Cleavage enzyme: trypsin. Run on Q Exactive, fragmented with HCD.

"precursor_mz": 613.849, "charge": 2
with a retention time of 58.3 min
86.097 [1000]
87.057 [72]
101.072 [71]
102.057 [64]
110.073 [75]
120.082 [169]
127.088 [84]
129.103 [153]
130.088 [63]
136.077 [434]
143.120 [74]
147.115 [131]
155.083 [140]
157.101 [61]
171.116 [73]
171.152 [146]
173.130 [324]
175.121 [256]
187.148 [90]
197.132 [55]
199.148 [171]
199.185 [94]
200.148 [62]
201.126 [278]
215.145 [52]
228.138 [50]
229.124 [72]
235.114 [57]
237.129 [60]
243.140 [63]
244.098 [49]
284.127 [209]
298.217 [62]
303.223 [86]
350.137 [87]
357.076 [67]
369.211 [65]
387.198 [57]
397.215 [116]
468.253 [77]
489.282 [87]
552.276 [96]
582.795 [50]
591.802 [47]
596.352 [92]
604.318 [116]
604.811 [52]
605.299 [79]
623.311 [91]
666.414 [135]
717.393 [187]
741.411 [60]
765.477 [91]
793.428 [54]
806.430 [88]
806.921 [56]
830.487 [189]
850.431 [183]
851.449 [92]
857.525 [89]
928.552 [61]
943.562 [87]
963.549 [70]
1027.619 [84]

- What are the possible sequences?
  GPELLLDSNIR
Estimated probability: 99%

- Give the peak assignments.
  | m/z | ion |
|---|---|
| 175.121 | y1+ |
| 489.282 | y4+ |
| 604.318 | y5+ |
| 717.393 | y6+ |
| 830.487 | y7+ |
| 943.562 | y8+ |
| 155.083 | b2+ |
| 284.127 | b3+ |
| 397.215 | b4+ |
| 127.088 | a2+ |
| 86.097 | Imm-L/I |
| 87.057 | Imm-N |
| 102.057 | Imm-E |

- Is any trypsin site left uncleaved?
  No, none.

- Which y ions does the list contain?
  y1, y4, y5, y6, y7 and y8.

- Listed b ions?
  b2, b3 and b4.